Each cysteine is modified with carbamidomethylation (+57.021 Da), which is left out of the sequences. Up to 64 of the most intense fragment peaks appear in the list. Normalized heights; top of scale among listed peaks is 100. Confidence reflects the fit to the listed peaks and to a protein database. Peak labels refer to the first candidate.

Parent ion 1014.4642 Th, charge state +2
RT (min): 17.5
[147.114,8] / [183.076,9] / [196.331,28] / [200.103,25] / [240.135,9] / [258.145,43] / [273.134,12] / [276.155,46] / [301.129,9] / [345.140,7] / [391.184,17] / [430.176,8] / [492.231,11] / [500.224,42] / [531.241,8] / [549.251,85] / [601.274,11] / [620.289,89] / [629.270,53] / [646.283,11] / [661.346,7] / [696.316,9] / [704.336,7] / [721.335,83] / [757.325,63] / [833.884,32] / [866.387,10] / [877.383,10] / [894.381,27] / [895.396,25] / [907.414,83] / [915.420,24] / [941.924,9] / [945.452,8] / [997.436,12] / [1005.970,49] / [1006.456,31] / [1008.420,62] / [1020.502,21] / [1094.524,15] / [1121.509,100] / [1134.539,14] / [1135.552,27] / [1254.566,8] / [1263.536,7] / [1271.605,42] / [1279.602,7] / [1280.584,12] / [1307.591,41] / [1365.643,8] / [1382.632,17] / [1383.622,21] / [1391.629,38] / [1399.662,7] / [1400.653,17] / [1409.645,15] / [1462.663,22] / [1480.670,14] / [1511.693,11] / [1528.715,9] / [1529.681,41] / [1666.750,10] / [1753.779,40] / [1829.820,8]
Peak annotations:
147.114,y1 +K
276.155,y2 +E
391.184,y3 +D
492.231,y4 +T
549.251,y5 +G
620.289,y6 +A
721.335,y7 +T
907.414,y8 +W
1020.502,y9 +I
1134.539,y10 +N
1271.605,y11 +H
1399.662,y12 +Q
1528.715,y13 +E
200.103,b2 +AQ
500.224,b4 +YH
629.270,b5 +E
757.325,b6 +Q
894.381,b7 +H
1008.420,b8 +N
1121.509,b9 +I
1307.591,b10 +W
258.145,y2-H2O
531.241,y5-H2O
1254.566,y11-NH3
1382.632,y12-NH3
1511.693,y13-NH3
183.076,b2-NH3
696.316,b11-NH3^2
1462.663,b12-NH3
601.274,a5
866.387,a7
1279.602,a10
273.134,internal YH-CO
301.129,internal YH
345.140,internal AGTD
Peptide call: AQYHEQHNIWTAGTDEK
Conf.: 99%
Monoisotopic mass: 2026.9133 Da; Intensity explained: 67%; Bond coverage: 14 of 16; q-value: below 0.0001; Source protein: Chromatin modification-related protein EAF3 (SMACR_06777, A0A8S8ZQK5); Taxon: Sordaria macrospora; Observed mass: 2026.914 Da; Order taken from the database: A1-Q2, Y3-H4

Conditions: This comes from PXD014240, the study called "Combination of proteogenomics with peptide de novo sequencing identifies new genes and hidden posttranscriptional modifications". Organism: Sordaria macrospora. Recorded for this sample: strain: R19027 (wild type); genotype: wild type; genome: PRJNA391581; material: mycelium; time: 7 days; medium: BMM liquid medium; method: trypsin digestion, pH 8. The protease used was trypsin.